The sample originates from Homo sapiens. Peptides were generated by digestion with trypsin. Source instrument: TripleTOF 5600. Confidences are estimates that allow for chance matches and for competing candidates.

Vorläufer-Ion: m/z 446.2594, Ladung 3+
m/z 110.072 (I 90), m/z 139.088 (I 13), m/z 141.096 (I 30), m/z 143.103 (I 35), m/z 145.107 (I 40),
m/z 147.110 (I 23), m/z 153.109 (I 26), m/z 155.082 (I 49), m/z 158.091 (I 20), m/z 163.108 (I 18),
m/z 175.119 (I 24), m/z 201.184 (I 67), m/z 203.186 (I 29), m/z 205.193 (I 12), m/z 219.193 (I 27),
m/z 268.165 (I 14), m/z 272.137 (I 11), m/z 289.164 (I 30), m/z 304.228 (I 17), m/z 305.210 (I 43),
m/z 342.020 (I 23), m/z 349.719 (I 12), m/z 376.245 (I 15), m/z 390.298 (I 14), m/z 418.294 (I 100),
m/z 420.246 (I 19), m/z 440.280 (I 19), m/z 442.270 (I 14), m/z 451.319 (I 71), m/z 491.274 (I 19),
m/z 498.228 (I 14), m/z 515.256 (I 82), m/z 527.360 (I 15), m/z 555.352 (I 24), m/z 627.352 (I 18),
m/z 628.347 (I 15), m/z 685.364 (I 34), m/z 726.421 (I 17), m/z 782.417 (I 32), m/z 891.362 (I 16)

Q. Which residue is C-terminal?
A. Arginine (R).

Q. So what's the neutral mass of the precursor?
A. Subtract 1.00728 from the m/z and multiply the result by 3: 1335.756 Da.

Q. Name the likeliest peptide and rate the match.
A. (+304.21)-LHPGLPENR
Est. probability: 0.99

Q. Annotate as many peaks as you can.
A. b1 = 418.294; imm H = 110.072; y4 = 515.256; internal-PG = 155.082; y6 = 685.364; y7 = 782.417; y2 = 289.164; y1 = 175.119; b2 = 555.352; y1-NH3 = 158.091; a2 = 527.360; y5 = 628.347; a1 = 390.298; y4-NH3 = 498.228; internal-PGL = 268.165; y2-NH3 = 272.137